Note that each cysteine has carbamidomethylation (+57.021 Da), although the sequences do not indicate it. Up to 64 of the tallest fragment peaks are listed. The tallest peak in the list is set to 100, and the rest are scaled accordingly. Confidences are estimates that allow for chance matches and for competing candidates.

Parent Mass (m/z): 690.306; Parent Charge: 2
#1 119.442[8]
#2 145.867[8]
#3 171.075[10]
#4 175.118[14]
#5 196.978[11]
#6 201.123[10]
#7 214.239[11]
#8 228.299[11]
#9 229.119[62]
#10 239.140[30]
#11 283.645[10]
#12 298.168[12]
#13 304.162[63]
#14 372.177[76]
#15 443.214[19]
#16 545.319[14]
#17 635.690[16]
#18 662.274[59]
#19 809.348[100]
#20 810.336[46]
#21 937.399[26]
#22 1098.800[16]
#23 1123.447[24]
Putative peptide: [+42.0106]-TLDAQFENDER (confidence 99%)
Monoisotopic mass: 1378.6001 Da
Bond coverage: 6 of 10
Protein match: Telomeric repeat-binding factor 1 (TERF1, P54274)
Measured neutral mass: 1378.597 Da
Peak annotations: 175.118 y1, 201.123 internal LD-CO, 229.119 internal LD, 239.140 b2-H2O, 304.162 y2, 372.177 b3, 443.214 b4, 662.274 y5, 809.348 y6, 937.399 y7

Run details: The sample was prepared from Homo sapiens. Protein cleavage by trypsin. Tandem mass spectra were obtained by HCD.